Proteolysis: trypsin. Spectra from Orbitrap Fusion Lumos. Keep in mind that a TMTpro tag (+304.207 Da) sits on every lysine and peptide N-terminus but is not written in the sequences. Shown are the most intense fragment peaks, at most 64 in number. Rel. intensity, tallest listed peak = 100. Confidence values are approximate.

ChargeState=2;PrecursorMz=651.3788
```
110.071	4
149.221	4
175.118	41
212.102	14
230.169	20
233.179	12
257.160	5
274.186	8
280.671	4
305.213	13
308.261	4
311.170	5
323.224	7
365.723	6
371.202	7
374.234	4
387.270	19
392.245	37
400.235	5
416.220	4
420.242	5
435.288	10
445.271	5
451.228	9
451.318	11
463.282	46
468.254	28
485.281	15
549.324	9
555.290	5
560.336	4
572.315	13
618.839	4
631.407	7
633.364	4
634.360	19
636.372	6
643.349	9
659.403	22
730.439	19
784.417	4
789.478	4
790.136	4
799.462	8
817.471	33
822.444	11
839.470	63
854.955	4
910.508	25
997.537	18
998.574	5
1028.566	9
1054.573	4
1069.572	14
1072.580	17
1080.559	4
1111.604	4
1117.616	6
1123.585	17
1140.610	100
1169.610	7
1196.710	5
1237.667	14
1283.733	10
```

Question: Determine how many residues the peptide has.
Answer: 10 amino acid residues.

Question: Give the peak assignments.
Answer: 175.118 y1 +R, 274.186 y2 +V, 485.281 y4 +PN, 572.315 y5 +S, 643.349 y6 +A, 839.470 y8 +PV, 420.242 y8++, 910.508 y9 +A, 392.245 b1 +S, 463.282 b2 +A, 560.336 b3 +P, 659.403 b4 +V, 730.439 b5 +A, 817.471 b6 +S, 1028.566 b8 +PN, 257.160 y2-NH3, 371.202 y3-NH3, 468.254 y4-NH3, 555.290 y5-NH3, 822.444 y8-NH3, 445.271 b2-H2O, 799.462 b6-H2O, 435.288 a2, 631.407 a4, 789.478 a6, 212.102 internal PN, 311.170 internal PNV, 305.213 cleaved tag

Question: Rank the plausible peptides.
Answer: SAPVASPNVR
Estimated probability: 99%

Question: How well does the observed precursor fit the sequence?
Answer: Calculated m/z: 651.3785; error: +0.5 ppm.

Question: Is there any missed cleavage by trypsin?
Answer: The peptide contains none.